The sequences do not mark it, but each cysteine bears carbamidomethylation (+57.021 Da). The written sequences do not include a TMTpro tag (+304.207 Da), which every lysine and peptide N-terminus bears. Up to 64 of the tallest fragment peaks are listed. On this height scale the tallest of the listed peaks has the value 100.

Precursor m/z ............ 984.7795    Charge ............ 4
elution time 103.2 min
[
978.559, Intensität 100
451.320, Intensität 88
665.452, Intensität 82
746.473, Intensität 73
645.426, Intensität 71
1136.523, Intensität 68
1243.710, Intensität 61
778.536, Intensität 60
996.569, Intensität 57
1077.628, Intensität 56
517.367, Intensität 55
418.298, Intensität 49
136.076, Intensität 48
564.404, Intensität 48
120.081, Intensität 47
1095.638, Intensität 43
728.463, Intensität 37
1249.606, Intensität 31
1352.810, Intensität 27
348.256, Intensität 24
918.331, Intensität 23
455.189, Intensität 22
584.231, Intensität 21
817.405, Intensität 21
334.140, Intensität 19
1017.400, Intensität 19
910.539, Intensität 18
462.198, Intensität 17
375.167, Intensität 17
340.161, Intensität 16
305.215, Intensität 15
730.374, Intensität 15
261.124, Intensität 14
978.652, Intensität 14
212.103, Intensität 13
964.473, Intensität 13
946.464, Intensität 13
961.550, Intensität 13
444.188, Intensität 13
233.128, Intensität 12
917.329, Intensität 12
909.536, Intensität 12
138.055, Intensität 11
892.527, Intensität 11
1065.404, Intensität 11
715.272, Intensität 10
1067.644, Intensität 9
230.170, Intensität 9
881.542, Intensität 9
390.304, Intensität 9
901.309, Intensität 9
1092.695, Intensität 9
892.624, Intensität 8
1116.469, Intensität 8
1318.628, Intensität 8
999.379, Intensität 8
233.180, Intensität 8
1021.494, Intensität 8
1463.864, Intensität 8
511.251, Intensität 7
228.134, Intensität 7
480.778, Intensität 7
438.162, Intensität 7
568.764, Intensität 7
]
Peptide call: LVQTYSVFPNQDEMSDVVVQPYNSLLTLK
Estimated confidence: firm
Chemical formula: C166[13C]14H285N37[15N]4O54S; Calculated mass: 3935.0887 Da; Precursor mass error: +0.0 ppm; Observed mass: 3935.089 Da; Residues the ladder does not order: F8-Q20, P21-Y22, S24-L25
Matched peaks:
120.081,F immonium
136.076,Y immonium
212.103,internal PN
228.134,internal VQ
233.128,internal PY-CO
261.124,internal PY
305.215,intact tag
340.161,internal PNQ
375.167,internal PYN
390.304,a1+
418.298,b1+
451.320,y1+
455.189,internal PNQD
462.198,internal PYNS
517.367,b2+
564.404,y2+
584.231,internal PNQDE
645.426,b3+
665.452,y3+
715.272,internal PNQDEM
728.463,b4-H2O+
746.473,b4+
778.536,y4+
881.542,a5+
909.536,b5+
978.559,b6-H2O+
978.652,y6+
996.569,b6+
1067.644,a7+
1077.628,b7-H2O+
1092.695,y7+
1095.638,b7+
1352.810,y9+

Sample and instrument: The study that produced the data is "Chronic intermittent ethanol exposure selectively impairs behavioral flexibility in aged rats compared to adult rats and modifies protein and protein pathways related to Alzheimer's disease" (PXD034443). The sample material stems from Rattus norvegicus. Conditions of this sample: material: hippocampus; time: aged (70 weeks old at start); tmt mix: ethanol gavage and water gavage rats; fraction: 11. The peptides result from digestion with trypsin. Mass spectrometer used: Q Exactive HF.